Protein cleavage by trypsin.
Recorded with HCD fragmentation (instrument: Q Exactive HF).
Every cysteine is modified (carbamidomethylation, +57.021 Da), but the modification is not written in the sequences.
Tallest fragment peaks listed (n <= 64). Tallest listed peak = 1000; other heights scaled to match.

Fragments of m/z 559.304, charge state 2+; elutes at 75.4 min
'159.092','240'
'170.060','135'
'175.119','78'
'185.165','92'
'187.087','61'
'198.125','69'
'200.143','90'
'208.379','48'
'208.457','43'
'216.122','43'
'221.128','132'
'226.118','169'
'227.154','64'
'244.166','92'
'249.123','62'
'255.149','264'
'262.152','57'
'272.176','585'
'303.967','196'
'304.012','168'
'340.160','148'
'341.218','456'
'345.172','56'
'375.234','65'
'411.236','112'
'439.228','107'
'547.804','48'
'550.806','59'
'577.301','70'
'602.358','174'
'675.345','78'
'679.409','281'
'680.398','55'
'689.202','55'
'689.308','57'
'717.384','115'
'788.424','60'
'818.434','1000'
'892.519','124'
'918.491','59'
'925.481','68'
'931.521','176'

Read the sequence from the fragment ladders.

Precursor (2+) at m/z 559.304: neutral mass 1116.593 Da.

y-ion series, C-terminus onward, starting at 19.018 (water plus a proton):
y1 175.119: +156.101 = R
y2 262.152: +87.033 = S
y3 375.234: +113.082 = L/I
y5 602.358: +227.124 = a gap that fits A + R, or L/I + N, or Q + V (order open)
y6 717.384: +115.026 = D
y7 818.434: +101.050 = T
y8 931.521: +113.087 = L/I
The whole peptide (MH+) lies 186.08 above the last y ion, matching W

Combined: WLTD{227.124}LSR. These steps give only the mass of each gap. Mass does not tell L from I, so L stands for either.

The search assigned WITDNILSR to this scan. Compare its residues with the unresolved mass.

227.124 Da is NI, whose residues add up to 227.127.
Its calculated mass is 1116.593 Da, and the precursor gives 1116.593.

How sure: 99%
Fragment assignments: 818.434 [y7]; 272.176 [a2]; 341.218 [internal-NIL]; 159.092 [imm. W]; 931.521 [y8]; 602.358 [y5]; 717.384 [y6]; 175.119 [y1]; 925.481 [b8-H2O]; 375.234 [y3]; 262.152 [y2]